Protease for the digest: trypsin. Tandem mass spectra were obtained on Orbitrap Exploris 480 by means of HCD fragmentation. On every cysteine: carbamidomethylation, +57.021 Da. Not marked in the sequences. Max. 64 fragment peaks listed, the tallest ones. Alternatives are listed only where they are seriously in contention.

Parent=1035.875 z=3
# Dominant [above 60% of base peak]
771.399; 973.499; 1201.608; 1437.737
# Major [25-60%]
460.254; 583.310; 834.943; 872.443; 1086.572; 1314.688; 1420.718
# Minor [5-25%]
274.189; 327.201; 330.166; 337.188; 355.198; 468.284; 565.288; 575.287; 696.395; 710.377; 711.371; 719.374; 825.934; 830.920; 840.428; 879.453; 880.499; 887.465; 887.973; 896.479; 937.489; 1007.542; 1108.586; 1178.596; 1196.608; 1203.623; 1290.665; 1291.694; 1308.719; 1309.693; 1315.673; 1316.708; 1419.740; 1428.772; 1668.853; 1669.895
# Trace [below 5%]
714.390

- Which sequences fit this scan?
  1) QILDWHTLTSLEPGSLIDLTTPVDGEVR 0.99

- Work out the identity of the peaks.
  274.189: y2, 460.254: y4, 575.287: y5, 771.399: y7, 872.443: y8, 973.499: y9, 1086.572: y10, 1201.608: y11, 1314.688: y12, 714.390: y13++, 1668.853: y16, 834.943: y16++, 1007.542: b8, 1108.586: b9, 1308.719: b11, 1437.737: b12, 719.374: b12++, 896.479: b16++, 825.934: y16-H2O++, 1309.693: y24-H2O++, 1178.596: b10-NH3, 1290.665: b11-H2O, 1419.740: b12-H2O, 1420.718: b12-NH3, 710.377: b12-H2O++, 830.920: b15-H2O++, 887.465: b16-H2O++, 330.166: SLE internal, 355.198: PGSL internal, 468.284: PGSLI internal, 583.310: PGSLID internal, 887.973: b16-H2O++ M+1